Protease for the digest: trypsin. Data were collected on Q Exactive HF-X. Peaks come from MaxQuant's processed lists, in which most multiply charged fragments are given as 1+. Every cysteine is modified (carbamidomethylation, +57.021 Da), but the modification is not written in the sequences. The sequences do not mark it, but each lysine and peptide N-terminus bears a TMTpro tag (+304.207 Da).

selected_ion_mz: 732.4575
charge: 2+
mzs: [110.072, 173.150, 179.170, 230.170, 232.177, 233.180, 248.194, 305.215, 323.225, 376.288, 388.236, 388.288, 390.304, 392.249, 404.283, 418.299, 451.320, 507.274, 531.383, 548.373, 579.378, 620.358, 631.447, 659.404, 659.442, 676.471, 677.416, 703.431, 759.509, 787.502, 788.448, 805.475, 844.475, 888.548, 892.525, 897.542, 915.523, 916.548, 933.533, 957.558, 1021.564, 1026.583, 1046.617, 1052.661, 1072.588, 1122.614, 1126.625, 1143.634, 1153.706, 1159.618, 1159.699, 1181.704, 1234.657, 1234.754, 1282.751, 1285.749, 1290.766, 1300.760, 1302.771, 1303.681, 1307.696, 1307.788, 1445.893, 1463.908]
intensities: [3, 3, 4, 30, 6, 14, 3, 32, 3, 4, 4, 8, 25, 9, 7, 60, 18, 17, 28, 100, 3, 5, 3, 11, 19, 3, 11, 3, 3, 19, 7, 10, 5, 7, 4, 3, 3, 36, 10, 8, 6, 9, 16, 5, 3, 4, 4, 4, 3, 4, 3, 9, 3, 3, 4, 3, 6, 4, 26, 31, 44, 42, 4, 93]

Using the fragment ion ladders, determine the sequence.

With a charge of 2+, the precursor at m/z 732.4575 amounts to 1462.900 Da as a neutral molecule.

y series read C-terminus first; origin at water plus a proton (19.018):
y1 451.320: +432.302 = K(+304.21)
y2 548.373: +97.053 = P
y3 677.416: +129.043 = E
y4 805.475: +128.059 = Q
y5 933.533: +128.058 = Q
y6 1046.617: +113.084 = L/I
Between the last y ion and the whole peptide (MH+): 417.29 = L/I with the terminal +304.21

b-ion ladder, read starting at the N-terminus, from a single proton (1.007):
b1 418.299: +417.292 = L/I with the terminal +304.21
b2 531.383: +113.084 = L/I
b3 659.442: +128.059 = Q
b4 787.502: +128.060 = Q
b5 916.548: +129.046 = E
Difference between MH+ less water and the last b ion: 529.35 = a mass that would fit K(+304.21) + P

The peptide assignment is IIQQEPK, for which the calculated mass is 1462.900 Da. The masses do not tell L from I, so that choice is not read from the ladders.

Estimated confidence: confident, 99%
Peak annotations: 305.215 = tag ion | 390.304 = a1+ | 418.299 = b1+ | 451.320 = y1+ | 531.383 = b2+ | 548.373 = y2+ | 631.447 = a3+ | 659.404 = y3-H2O+ | 659.442 = b3+ | 677.416 = y3+ | 759.509 = a4+ | 787.502 = b4+ | 788.448 = y4-NH3+ | 805.475 = y4+ | 888.548 = a5+ | 915.523 = y5-H2O+ | 916.548 = b5+ | 933.533 = y5+ | 1046.617 = y6+ | 1463.908 = prec+